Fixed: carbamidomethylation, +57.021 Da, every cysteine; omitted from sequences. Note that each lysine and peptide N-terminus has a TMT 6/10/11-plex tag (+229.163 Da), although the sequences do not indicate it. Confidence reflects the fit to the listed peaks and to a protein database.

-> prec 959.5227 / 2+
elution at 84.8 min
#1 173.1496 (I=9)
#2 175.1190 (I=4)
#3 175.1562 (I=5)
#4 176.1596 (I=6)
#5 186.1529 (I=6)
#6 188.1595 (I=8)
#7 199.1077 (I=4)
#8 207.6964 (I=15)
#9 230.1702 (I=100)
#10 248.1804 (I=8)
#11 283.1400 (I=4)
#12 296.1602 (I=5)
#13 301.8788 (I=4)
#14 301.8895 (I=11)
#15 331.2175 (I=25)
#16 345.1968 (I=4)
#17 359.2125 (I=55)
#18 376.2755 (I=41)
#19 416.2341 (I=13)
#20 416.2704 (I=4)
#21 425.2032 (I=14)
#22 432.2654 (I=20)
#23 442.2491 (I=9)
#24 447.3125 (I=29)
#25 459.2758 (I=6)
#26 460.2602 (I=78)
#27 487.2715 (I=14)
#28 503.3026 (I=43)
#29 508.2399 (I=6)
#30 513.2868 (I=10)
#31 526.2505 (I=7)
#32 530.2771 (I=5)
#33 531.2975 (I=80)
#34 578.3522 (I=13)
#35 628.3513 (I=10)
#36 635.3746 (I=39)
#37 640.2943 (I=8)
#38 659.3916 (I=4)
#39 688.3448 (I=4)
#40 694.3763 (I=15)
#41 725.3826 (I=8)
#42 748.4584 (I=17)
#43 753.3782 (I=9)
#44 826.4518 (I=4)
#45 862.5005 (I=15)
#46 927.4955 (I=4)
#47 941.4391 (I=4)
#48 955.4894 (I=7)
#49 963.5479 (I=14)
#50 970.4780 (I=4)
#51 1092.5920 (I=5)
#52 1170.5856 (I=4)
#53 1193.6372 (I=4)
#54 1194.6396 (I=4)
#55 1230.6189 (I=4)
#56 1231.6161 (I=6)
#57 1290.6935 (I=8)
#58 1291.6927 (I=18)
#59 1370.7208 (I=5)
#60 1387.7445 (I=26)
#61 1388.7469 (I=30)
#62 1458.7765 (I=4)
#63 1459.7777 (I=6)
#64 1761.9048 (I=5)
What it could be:
1. ETAPPTETNLGMAK, 99%
Mods: only the fixed ones
Molecular formula: C77[13C]8H142N18[15N]2O27S
Calculated mass: 1917.0283 Da
Precursor error: +1.3 ppm
Intensity explained: 79%
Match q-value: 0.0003
Source protein: Microtubule-associated protein 4 (Map4, P27546)
Location: 459-472
Taxon: Mus musculus
Stretches of unproven order: none
Fragment annotation:
  376.2755 y1
  447.3125 y2
  578.3522 y3
  635.3746 y4
  748.4584 y5
  862.5005 y6
  963.5479 y7
  1092.5920 y8
  1193.6372 y9
  1290.6935 y10
  1387.7445 y11
  694.3763 y11++
  1458.7765 y12
  359.2125 b1
  460.2602 b2
  531.2975 b3
  628.3513 b4
  826.4518 b6
  955.4894 b7
  1170.5856 b9
  1370.7208 y11-NH3
  442.2491 b2-H2O
  513.2868 b3-H2O
  331.2175 a1
  432.2654 a2
  503.3026 a3
  927.4955 a7
  199.1077 internal-PT
  296.1602 internal-PPT
  425.2032 internal-PPTE
  526.2505 internal-PPTET
  640.2943 internal-PPTETN
  230.1702 cleaved tag
  1194.6396 y9 iso1
  1388.7469 y11 iso1
  1459.7777 y12 iso1

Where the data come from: The sample was taken from Mus musculus. The sample: material: heart; mixed conditions: sexes and strains or genotypes in one TMT set; fraction: 3. Digested with trypsin. Measured on Q Exactive HF (HCD).